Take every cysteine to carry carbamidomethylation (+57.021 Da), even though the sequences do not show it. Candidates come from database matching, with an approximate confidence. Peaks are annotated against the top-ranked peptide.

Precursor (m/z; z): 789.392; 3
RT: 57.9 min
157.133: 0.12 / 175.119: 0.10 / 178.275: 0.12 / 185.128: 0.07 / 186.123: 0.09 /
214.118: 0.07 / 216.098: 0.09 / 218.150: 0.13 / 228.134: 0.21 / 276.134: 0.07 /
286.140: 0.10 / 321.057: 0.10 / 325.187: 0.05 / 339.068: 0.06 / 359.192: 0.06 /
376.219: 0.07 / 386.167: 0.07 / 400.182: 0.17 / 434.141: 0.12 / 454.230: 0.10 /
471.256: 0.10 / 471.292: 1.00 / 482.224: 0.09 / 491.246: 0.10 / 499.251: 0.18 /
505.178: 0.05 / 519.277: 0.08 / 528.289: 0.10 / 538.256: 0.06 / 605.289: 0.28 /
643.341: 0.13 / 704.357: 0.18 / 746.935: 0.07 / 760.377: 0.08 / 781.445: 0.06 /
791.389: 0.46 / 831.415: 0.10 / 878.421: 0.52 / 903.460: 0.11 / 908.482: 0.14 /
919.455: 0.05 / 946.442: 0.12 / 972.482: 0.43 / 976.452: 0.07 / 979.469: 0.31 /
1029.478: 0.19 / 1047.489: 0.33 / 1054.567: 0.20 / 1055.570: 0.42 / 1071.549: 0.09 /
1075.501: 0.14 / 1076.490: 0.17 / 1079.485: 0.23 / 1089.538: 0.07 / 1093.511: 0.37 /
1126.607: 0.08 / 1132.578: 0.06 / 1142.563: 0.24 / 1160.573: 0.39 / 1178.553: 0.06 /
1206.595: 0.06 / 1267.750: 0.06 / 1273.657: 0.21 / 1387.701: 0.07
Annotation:
y3 376.219
y4 491.246
y5 605.289
y6 704.357
y7 791.389
y8 878.421
y9 979.469
y10 1093.511
y11 1206.595
b2 185.128
b6 760.377
b7 831.415
b8 946.442
b9 1047.489
b10 1160.573
b11 1273.657
b12 1387.701
y3-NH3 359.192
y10-H2O 1075.501
y10-NH3 1076.490
y10-H2O++ 538.256
b9-H2O 1029.478
b10-H2O 1142.563
a2 157.133
a10 1132.578
int(VN-CO) 186.123
int(VN) 214.118
int(NT) 216.098
int(LN) 228.134
int(FQ) 276.134
Putative IDs: {"ALFQYHADTLLNTSSVNDQTK": "99%"}
Modifications: none
Elemental formula: C103H160N28O36
Calculated monoisotopic mass: 2365.1550 Da
Matched intensity: 52%
Bond coverage: 14 of 20
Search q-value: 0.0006
From protein: DDK kinase regulatory subunit DBF4 (DBF4, P32325)
Protein positions: 342-362
Organism: Saccharomyces cerevisiae
Precursor neutral mass: 2365.154 Da

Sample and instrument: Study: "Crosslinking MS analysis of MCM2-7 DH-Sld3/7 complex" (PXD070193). Sample source (organism): Saccharomyces cerevisiae. Crosslinking mass spectrometry was used to check the 3D organisation of the phosphorylated MCM2-7 double hexamer bound to Sld3-Sld7, especially the flexible Sld3/7 regions, in support of cryo-EM models. A single BS3-crosslinked preparation was digested and fractionated by size exclusion chromatography, and each fraction was analysed by LC-MS/MS, with some fractions injected twice. Conditions of this sample: run type: fraction series; material: purified MCM2-7 double hexamer-Sld3/Sld7 protein complex; treatment: BS3 crosslinking; dose: 5 mM BS3; extract: tryptic peptides, size exclusion enriched crosslinked peptides; fraction: SEC fraction 10. Protein cleavage by trypsin. MS used: Orbitrap Fusion Lumos.